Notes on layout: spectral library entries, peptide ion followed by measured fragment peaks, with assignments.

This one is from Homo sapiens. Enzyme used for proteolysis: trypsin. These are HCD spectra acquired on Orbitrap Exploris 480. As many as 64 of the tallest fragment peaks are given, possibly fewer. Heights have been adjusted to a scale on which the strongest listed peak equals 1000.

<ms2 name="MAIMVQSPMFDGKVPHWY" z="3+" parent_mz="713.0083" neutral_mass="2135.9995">
<mz>120.08 129.10 136.08 157.13 159.09 175.09 203.08 203.12 217.14 228.13 235.12 245.13 311.11 316.17 351.13 359.18 368.16 387.35 416.07 419.21 454.91 491.20 505.22 602.27 634.33 676.31 688.83 689.33 728.57 732.34 744.12 775.38 787.86 862.41 886.46 952.52 973.45 1001.48 1089.55 1096.53 1148.55 1149.54 1376.65 1463.68</mz>
<y>617 256 189 165 206 599 1000 250 226 243 442 197 82 668 281 137 117 68 69 73 73 133 90 516 110 147 113 149 86 196 79 256 111 180 167 100 79 129 96 84 196 136 308 166</y>
<ion>"F immonium" "" "Y immonium" "" "W immonium" "a(2)" "b(2)" "" "internal IM-CO" "internal VQ" "internal PH" "internal IM" "" "b(3)" "" "internal MVQ" "y(2)" "" "" "" "" "internal PMFD" "y(3)" "y(4)" "" "internal PMFDGK" "y(11)++" "y(11)++ M+1" "" "y(12)++" "" "" "y(13)-NH3++" "" "y(7)" "" "" "y(8)" "" "" "y(9)" "" "y(11)" "y(12)"</ion>
</ms2>
P(correct): 99%

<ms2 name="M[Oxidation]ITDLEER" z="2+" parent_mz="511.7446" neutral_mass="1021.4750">
<mz>124.11 136.08 141.10 169.13 175.12 197.13 217.08 233.13 261.13 287.13 298.18 304.16 322.14 330.17 362.18 388.23 433.20 443.22 470.22 470.74 479.74 503.28 546.29 588.35 602.29 661.32 718.34 744.35 745.34 762.36 772.35 866.47 867.42 875.45 885.43 945.49</mz>
<y>60 91 73 421 249 62 31 898 140 44 39 260 22 27 27 33 138 118 32 38 190 99 396 62 14 271 57 54 27 1000 32 27 35 130 439 14</y>
<ion>"" "" "" "" "y(1)" "b(2)-CH4SO" "internal TD" "a(2)" "b(2)" "y(2)-NH3" "b(3)-CH4SO" "y(2)" "" "internal ITD" "b(3)" "" "y(3)" "" "" "" "precursor-CH4SO++" "" "y(4)" "" "" "y(5)" "" "y(6)-H2O" "y(6)-NH3" "y(6)" "" "" "" "y(7)" "" ""</ion>
</ms2>
P(correct): 99%

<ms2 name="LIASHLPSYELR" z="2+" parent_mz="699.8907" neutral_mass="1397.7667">
<mz>129.10 136.08 138.06 175.12 178.13 199.18 223.16 225.10 227.18 251.15 288.20 296.14 318.15 338.18 381.22 385.25 391.11 391.21 409.22 476.30 477.20 494.31 504.29 507.77 522.30 586.81 607.39 635.39 643.85 667.34 747.37 764.39 815.92 860.46 865.46 877.48 958.50 1014.54 1083.56 1101.57 1172.61 1357.64</mz>
<y>40 44 77 89 32 269 55 97 156 82 138 136 29 66 34 16 15 16 99 34 15 103 73 52 136 62 55 94 26 25 36 1000 22 18 21 287 11 124 11 95 199 12</y>
<ion>"" "Y immonium" "" "y(1)" "" "a(2)" "internal HL-CO" "internal SH" "b(2)" "internal HL" "y(2)" "internal ASH" "" "internal SHL" "" "b(4)" "" "" "internal IASH" "" "internal PSYE" "a(5)" "b(5)-H2O" "y(8)++" "b(5)" "y(10)++" "a(6)" "b(6)" "" "y(5)" "y(6)-NH3" "y(6)" "" "y(7)-NH3" "" "y(7)" "" "y(8)" "y(9)-H2O" "y(9)" "y(10)" ""</ion>
</ms2>
P(correct): 99%

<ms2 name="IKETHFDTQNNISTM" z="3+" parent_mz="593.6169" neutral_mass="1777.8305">
<mz>129.10 133.03 136.08 150.06 161.09 189.09 200.14 229.09 233.10 242.19 249.16 251.11 302.12 320.13 338.14 340.13 356.07 454.88 458.20 477.74 486.74 495.26 532.34 550.77 599.28 599.76 607.79 656.30 664.82 720.30 721.36 756.42 758.34 798.41 809.94 841.35 857.36 859.37 871.43 911.50 954.47 958.41 972.49 973.39 987.45 1070.42 1071.45 1082.53 1083.52 1087.44 1100.54 1109.63 1181.50 1183.52 1200.53 1214.58 1215.56 1284.60 1300.64 1311.61 1328.62</mz>
<y>847 264 138 1000 173 312 92 117 73 81 80 672 290 99 72 43 56 38 39 36 45 85 55 135 71 72 305 188 433 33 60 69 45 65 22 31 27 31 108 63 35 28 45 40 26 40 20 29 23 83 84 18 17 18 18 63 60 16 14 40 100</y>
<ion>"" "" "" "y(1)" "internal ST-CO" "internal ST" "" "internal NN" "y(2)-H2O" "b(2)" "" "y(2)" "" "y(3)-H2O" "y(3)" "" "" "" "internal TQNN" "b(8)-H2O++" "b(8)++" "" "" "b(9)++" "b(10)-NH3++" "" "b(10)++" "b(11)-NH3++" "b(11)++" "" "b(12)++" "" "" "" "" "" "" "" "b(7)" "" "b(8)-H2O" "" "" "" "" "" "" "b(9)-H2O" "b(9)-NH3" "" "b(9)" "" "" "" "" "b(10)" "" "" "" "b(11)-NH3" "b(11)"</ion>
</ms2>
P(correct): 98%